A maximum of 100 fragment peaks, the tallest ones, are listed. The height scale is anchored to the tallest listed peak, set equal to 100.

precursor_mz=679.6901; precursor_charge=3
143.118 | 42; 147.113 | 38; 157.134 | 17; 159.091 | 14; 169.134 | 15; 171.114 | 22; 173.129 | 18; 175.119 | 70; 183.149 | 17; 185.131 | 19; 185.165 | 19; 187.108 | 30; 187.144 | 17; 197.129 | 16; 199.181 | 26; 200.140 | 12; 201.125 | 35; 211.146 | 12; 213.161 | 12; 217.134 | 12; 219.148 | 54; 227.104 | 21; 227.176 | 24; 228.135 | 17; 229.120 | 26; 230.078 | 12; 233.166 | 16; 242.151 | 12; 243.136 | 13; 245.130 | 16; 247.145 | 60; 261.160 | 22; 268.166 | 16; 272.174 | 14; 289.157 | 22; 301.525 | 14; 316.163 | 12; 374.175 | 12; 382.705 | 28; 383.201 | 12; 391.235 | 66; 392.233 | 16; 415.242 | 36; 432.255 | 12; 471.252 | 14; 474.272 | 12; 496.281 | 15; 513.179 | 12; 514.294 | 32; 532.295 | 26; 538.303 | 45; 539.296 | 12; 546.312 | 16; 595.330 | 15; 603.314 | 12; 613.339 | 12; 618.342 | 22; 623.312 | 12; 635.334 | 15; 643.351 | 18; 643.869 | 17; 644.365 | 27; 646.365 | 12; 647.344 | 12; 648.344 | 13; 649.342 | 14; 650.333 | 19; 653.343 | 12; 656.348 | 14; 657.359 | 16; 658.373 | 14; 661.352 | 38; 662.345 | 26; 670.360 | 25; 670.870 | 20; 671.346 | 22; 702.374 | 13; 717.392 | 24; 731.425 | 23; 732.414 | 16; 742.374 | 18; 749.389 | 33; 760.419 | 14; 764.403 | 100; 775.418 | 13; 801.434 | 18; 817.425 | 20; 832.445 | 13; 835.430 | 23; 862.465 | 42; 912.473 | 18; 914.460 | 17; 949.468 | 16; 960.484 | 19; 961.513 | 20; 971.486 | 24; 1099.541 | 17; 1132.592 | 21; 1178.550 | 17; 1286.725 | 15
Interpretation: VFVSVLDVNDNAPEFPFK
Chance of being right: 0.99
Molecular formula: C96H141N21O28
Mass error: +11.3 ppm
Cleavages seen: 9 of 17
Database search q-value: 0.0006
Taxon: Homo sapiens
Residues whose order the peaks leave open: V1-F2, V3-D7, N9-D10, P13-E14, P16-F17
Explained peaks: y1 (147.113), a2 (219.148), b2 (247.145), y6++ (382.705), y3 (391.235), b4-H2O (415.242), b5-H2O (514.294), y4 (538.303), y5-H2O (649.342), b7 (760.419), y6 (764.403), y7-H2O (817.425), y7 (835.430), y8 (949.468), y17-H2O++ (960.484), y10 (1178.550)

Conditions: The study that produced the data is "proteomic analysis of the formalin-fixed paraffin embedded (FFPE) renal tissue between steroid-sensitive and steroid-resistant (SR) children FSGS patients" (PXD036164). The specimen is from Homo sapiens. The digestion used trypsin. MS/MS on Q Exactive HF, fragmentation by HCD.